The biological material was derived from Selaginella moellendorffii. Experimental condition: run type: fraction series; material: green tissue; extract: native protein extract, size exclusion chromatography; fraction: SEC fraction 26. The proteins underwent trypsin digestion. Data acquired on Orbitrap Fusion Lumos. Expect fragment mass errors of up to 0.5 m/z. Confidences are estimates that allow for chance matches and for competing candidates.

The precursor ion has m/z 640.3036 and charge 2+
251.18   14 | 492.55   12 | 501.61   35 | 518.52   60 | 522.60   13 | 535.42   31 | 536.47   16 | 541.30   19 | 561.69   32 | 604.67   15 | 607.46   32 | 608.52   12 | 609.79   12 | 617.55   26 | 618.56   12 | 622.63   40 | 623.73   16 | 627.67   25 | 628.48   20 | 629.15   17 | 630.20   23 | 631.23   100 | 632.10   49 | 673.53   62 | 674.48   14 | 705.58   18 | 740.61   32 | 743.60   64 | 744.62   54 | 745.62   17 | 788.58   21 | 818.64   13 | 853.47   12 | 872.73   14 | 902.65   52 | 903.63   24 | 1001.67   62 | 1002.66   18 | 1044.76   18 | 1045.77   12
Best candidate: MFVNDPSDNIK
Conf.: moderate, 70%
Other possibilities: none
Peaks accounted for: 251.18 is a(2)+, 492.55 is y(9)-H2O++ or b(4)+, 501.61 is y(9)++, 607.46 is b(5)+, 608.52 is b(5)+ isotope, 631.23 is p-H2O++, 673.53 is y(6)+, 674.48 is y(6)+ isotope, 788.58 is y(7)+, 902.65 is y(8)+, 903.63 is y(8)+ isotope, 1001.67 is y(9)+, 1002.66 is y(9)+ isotope